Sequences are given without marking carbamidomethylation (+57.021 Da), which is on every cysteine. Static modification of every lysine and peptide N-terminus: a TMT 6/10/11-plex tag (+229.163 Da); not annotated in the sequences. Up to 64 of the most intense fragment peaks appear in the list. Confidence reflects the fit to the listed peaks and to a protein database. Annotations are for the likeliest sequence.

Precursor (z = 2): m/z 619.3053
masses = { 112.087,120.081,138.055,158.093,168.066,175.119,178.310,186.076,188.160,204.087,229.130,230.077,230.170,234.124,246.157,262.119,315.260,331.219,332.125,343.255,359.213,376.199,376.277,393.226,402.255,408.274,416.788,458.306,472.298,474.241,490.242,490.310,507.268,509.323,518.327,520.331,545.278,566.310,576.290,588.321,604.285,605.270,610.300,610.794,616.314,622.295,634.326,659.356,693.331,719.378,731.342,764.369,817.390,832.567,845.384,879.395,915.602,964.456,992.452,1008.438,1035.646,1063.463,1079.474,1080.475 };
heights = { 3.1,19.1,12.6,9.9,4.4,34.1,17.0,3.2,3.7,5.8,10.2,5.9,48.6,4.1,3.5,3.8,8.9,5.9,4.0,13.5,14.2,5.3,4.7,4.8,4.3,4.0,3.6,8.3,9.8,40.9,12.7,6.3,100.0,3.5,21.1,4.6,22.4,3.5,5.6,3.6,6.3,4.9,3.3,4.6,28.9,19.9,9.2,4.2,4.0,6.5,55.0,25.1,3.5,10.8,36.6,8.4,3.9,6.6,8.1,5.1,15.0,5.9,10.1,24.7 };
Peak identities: y1 +R (175.119) | y2 +A (246.157) | y3 +F (393.226) | y4 +N (507.268) | y5 +N(+0.98) (622.295) | y6 +A (693.331) | y7 +A (764.369) | y8 +D (879.395) | b1 +E (359.213) | b2 +D (474.241) | b3 +A (545.278) | b4 +A (616.314) | b5 +N(+0.98) (731.342) | b6 +N (845.384) | b7 +F (992.452) | y1-17 (158.093) | y2-17 (229.130) | y3-17 (376.199) | y4-17 (490.242) | y5-17 (605.270) | a1 (331.219) | a4 (588.321) | a6 (817.390) | a7 (964.456) | p-18^2 (610.300) | p-17^2 (610.794) | int. N(+0.98)N (230.077) | int. NF-28 (234.124) | int. NF (262.119) | imm R-17 (112.087) | imm F (120.081) | tag ion (230.170)
Best match: EDAAN(+0.98)NFAR
Match probability: 99%
PTMs: deamidation on N5
Chemical formula: C49[13C]4H81N14[15N]O19
Precursor mass error: +1.8 ppm
Intensity explained: 69%
Measured neutral mass: 1236.596 Da

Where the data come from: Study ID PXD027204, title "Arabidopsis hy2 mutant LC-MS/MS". The sample was sourced from Arabidopsis thaliana. The sample: strain: Col-4; material: seedlings; genotype: wild type; medium: half-strength Murashige and Skoog, 1% sucrose, agar; fraction: 5. The protein sample was treated with trypsin for digestion. Fragmentation: HCD; instrument: Orbitrap Fusion Lumos.